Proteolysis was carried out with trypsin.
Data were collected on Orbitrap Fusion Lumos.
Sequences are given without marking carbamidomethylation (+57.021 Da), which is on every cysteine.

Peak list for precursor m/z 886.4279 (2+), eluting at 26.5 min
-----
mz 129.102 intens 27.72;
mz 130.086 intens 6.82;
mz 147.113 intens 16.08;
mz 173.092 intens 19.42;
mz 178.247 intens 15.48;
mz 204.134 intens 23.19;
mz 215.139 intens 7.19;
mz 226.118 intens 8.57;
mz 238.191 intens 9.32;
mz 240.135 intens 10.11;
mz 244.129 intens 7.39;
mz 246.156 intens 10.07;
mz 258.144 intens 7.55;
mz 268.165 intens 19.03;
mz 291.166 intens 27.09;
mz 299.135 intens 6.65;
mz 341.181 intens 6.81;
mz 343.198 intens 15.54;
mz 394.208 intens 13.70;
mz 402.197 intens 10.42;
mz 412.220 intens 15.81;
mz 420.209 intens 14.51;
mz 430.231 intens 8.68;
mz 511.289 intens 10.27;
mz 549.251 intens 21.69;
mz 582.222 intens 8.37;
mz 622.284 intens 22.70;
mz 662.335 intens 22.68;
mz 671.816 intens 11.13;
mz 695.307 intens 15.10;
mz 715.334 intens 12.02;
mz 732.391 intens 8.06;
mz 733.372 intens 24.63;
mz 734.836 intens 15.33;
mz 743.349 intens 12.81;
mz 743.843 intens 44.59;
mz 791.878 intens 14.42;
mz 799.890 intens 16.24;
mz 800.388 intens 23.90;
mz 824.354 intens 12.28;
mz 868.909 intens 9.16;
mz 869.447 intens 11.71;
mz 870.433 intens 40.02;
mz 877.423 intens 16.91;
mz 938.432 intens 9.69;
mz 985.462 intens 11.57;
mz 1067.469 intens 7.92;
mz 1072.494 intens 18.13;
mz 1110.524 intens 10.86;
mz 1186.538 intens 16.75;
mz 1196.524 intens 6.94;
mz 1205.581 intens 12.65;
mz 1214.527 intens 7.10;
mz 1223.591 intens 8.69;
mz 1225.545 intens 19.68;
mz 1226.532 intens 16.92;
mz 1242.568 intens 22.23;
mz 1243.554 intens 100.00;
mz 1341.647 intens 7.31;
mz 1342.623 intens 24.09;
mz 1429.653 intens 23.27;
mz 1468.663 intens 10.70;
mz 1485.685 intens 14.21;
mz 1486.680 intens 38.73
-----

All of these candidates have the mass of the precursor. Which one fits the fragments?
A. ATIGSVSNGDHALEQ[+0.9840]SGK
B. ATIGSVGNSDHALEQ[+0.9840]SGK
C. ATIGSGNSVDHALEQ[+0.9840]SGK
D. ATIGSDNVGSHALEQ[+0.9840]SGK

ATIGSVGNSDHALEQ[+0.9840]SGK, candidate B.

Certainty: 0.99
Matched peaks:
- 129.102: y1-H2O
- 130.086: y1-NH3
- 147.113: y1
- 173.092: b2
- 204.134: y2
- 215.139: internal TI
- 226.118: internal GSV-H2O
- 240.135: internal IGS-H2O
- 244.129: internal GSV
- 258.144: internal IGS
- 268.165: b3-H2O
- 291.166: y3
- 343.198: b4
- 402.197: y4-H2O
- 412.220: b5-H2O
- 420.209: y4
- 430.231: b5
- 511.289: b6-H2O
- 549.251: y5
- 622.284: y12++
- 662.335: y6
- 671.816: y13++
- 715.334: y14++
- 733.372: y7
- 734.836: y15-H2O++
- 743.843: y15++
- 791.878: y16-NH3++
- 800.388: y16++
- 870.433: y8
- 877.423: p-H2O++
- 985.462: y9
- 1072.494: y10
- 1110.524: b12
- 1186.538: y11
- 1205.581: b13-H2O
- 1223.591: b13
- 1225.545: y12-H2O
- 1226.532: y12-NH3
- 1243.554: y12
- 1342.623: y13
- 1429.653: y14
- 1468.663: y15-H2O
- 1486.680: y15